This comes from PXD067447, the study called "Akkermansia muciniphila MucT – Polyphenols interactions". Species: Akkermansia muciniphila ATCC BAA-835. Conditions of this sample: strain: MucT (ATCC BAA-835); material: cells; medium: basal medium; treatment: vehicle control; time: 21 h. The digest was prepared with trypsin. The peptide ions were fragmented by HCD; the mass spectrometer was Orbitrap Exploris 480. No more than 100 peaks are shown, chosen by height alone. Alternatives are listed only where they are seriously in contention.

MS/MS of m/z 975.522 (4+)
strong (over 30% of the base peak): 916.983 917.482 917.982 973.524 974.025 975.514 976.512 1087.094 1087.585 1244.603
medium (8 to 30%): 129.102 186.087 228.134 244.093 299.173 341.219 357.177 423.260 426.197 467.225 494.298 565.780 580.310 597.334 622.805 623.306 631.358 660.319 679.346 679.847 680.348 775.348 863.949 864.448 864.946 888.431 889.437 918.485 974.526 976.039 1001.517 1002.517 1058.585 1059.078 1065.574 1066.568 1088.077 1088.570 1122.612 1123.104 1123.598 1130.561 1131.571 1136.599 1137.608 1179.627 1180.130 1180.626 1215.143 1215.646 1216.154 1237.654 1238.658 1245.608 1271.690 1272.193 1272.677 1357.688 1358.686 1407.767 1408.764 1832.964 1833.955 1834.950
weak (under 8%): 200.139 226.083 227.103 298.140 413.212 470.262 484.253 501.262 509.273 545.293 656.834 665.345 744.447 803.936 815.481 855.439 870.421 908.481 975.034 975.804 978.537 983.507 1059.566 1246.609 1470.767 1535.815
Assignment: DSKTLDDLIENIIANAGGILPEAQGLTASYALHAYLK, secure, 99%
Intensity explained: 87% | Bonds covered: 27 of 36 | From protein: Vitamin B12-dependent ribonucleotide reductase (Amuc_1970, B2UNR7) | Residues: 610-646 | Protein's organism: Akkermansia muciniphila | Precursor neutral mass: 3898.059 Da | Order taken from the database: D1-L5, G18-I19, P21-E22, G25-L26, Y35-K37
Annotated peaks: 129.102 = y1-H2O | 186.087 = internal-AN | 200.139 = internal-NI-CO | 226.083 = internal-EN-H2O | 227.103 = internal-PE | 228.134 = internal-NI | 244.093 = internal-EN | 298.140 = internal-PEA | 299.173 = internal-IAN | 341.219 = internal-NII | 357.177 = internal-IEN | 423.260 = y3 | 426.197 = internal-PEAQ | 470.262 = internal-LIEN | 494.298 = y4 | 501.262 = b9(2+) | 545.293 = b5 | 565.780 = b10(2+) | 622.805 = b11(2+) | 623.306 = b11(2+) M+1 | 631.358 = y5 | 660.319 = b6 | 679.346 = b12(2+) | 679.847 = b12(2+) M+1 | 680.348 = b12(2+) M+2 | 744.447 = y6 | 775.348 = b7 | 803.936 = y15(2+) | 815.481 = y7 | 855.439 = b16-NH3(2+) | 863.949 = b16(2+) | 864.448 = b16(2+) M+1 | 864.946 = b16(2+) M+2 | 870.421 = b8-H2O | 888.431 = b8 | 889.437 = b8 M+1 | 908.481 = y17-NH3(2+) | 916.983 = y17(2+) | 917.482 = y17(2+) M+1 | 917.982 = y17(2+) M+2 | 918.485 = y17(2+) M+3 | 973.524 = y18(2+) | 974.025 = y18(2+) M+1 | 974.526 = y18(2+) M+2 | 975.034 = y18(2+) M+3 | 975.514 = prec(4+) | 978.537 = y8 | 983.507 = b9-H2O | 1001.517 = b9 | 1002.517 = b9 M+1 | 1058.585 = y20(2+) | 1059.078 = y20(2+) M+1 | 1065.574 = y9 | 1066.568 = y9 M+1 | 1087.094 = y21(2+) | 1122.612 = y22(2+) | 1123.104 = y22(2+) M+1 | 1123.598 = y22(2+) M+2 | 1130.561 = b10 | 1131.571 = b10 M+1 | 1136.599 = y10 | 1137.608 = y10 M+1 | 1179.627 = y23(2+) | 1180.130 = y23(2+) M+1 | 1180.626 = y23(2+) M+2 | 1215.143 = y24(2+) | 1215.646 = y24(2+) M+1 | 1216.154 = y24(2+) M+2 | 1237.654 = y11 | 1238.658 = y11 M+1 | 1244.603 = b11 | 1245.608 = b11 M+1 | 1246.609 = b11 M+2 | 1271.690 = y25(2+) | 1272.193 = y25(2+) M+1 | 1357.688 = b12 | 1358.686 = b12 M+1 | 1407.767 = y13 | 1408.764 = y13 M+1 | 1470.767 = b13 | 1535.815 = y14 | 1832.964 = y17 | 1833.955 = y17 M+1 | 1834.950 = y17 M+2